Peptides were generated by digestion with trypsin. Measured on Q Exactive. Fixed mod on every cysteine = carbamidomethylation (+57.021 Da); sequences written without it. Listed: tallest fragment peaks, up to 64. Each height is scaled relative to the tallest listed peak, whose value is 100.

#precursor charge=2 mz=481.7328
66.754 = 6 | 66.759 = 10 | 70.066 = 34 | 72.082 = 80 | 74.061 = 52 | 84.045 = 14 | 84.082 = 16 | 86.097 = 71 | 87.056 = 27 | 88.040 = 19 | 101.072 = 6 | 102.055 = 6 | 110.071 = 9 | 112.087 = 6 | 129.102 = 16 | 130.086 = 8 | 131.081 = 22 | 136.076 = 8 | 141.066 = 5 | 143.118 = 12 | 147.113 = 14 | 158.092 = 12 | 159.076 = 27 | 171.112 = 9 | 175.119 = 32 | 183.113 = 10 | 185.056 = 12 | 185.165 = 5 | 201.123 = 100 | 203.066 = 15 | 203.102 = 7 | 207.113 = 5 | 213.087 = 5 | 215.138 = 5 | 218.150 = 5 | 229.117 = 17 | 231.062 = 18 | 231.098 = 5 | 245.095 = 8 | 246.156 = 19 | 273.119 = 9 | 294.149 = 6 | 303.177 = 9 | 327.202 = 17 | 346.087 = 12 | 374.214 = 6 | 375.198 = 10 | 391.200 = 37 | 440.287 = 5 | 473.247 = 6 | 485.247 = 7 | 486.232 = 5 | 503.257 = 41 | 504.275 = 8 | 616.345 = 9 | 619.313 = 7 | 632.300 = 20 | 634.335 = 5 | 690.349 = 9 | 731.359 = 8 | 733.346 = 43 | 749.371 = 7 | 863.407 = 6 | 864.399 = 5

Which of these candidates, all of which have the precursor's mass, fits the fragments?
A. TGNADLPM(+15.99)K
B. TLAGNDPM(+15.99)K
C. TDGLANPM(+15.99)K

A, i.e. TGNADLPM(+15.99)K. b and y ion matches: 7 for A, 4 for B and 3 for C.

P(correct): 0.99
Ion assignments: 147.113 y1+ +K; 294.149 y2+ +M(+15.99); 391.200 y3+ +P; 619.313 y5+ +DL; 690.349 y6+ +A; 159.076 b2+ +TG; 273.119 b3+ +N; 129.102 y1-H2O+; 130.086 y1-NH3+; 327.202 y3-CH4SO+; 440.287 y4-CH4SO+; 141.066 b2-H2O+; 74.061 a1+; 131.081 a2+; 70.066 immonium P; 84.082 immonium K-NH3; 86.097 immonium L/I; 87.056 immonium N; 88.040 immonium D